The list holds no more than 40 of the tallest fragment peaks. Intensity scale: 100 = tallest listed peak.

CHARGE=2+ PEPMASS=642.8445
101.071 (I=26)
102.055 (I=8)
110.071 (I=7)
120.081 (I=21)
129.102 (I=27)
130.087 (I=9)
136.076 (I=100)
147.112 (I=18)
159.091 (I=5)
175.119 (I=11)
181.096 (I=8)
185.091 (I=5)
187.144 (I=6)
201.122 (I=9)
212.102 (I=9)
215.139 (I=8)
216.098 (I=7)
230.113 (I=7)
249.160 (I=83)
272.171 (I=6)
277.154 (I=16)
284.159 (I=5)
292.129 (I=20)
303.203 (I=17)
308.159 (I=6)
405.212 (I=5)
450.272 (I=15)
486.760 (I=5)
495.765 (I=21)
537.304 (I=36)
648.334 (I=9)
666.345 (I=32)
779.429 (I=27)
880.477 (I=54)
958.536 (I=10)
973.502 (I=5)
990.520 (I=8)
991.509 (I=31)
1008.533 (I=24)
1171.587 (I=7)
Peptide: LYQTLESFGVK (confident)
PTMs: none
Chemical formula: C60H93N13O18
Precursor mass error: -1.3 ppm
Bond coverage: 9 of 10
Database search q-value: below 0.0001
Precursor neutral mass: 1283.674 Da
Peak identities: {"Imm-Q": 101.071, "Imm-E": 102.055, "Imm-F": 120.081, "y1-H2O": 129.102, "y1-NH3": 130.087, "Imm-Y": 136.076, "y1": 147.112, "TL-CO internal": 187.144, "QT-H2O internal": 212.102, "TL internal": 215.139, "QT internal": 230.113, "a2": 249.160, "b2": 277.154, "YQ internal": 292.129, "y3": 303.203, "b3": 405.212, "y4": 450.272, "y9-H2O^2": 495.765, "y5": 537.304, "y6-H2O": 648.334, "y6": 666.345, "y7": 779.429, "y8": 880.477, "y9-H2O": 990.520, "y9-NH3": 991.509, "y9": 1008.533, "y10": 1171.587}

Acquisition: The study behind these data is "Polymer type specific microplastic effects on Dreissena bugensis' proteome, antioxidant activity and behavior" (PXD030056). Species: Dreissena rostriformis bugensis. Sample details: material: digestive gland. Proteins were subjected to digestion with trypsin. MS used: Q Exactive HF-X.